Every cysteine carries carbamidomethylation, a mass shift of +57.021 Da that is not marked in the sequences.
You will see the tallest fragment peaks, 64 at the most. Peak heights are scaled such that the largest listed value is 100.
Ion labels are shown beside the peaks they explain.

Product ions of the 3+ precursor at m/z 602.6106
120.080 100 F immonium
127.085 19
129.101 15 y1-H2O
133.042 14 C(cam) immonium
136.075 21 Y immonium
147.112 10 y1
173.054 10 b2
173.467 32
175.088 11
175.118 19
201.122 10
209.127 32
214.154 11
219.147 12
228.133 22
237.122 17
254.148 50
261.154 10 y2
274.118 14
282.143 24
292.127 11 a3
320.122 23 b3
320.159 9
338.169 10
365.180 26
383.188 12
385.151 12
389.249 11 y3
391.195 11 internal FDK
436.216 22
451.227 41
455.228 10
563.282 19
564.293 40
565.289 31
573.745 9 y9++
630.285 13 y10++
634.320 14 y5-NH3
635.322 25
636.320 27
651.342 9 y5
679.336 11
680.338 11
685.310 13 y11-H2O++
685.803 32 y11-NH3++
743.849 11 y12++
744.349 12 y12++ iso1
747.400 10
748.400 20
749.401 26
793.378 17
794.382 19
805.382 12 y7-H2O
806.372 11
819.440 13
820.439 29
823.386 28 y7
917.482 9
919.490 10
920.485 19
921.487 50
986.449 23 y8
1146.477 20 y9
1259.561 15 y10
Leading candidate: N[Deamidated]GFVQLCYGDFDKNK [almost certain]
Modifications: deamidation on N1 | Formula: C80H116N20O26S | Monoisotopic mass: 1804.8090 Da | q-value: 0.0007 | Residues whose order the peaks leave open: N1-G2, V4-Q5, G9-D10, F11-D12

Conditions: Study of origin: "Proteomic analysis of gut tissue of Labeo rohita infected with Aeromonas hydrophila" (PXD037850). The sample was taken from Labeo rohita. Conditions of this sample: material: intestine tissue; treatment: vehicle (PBS injection); time: 48 hours post infection. The proteins underwent trypsin digestion. The fragmentation method was HCD, and the measurements were made on Orbitrap Fusion.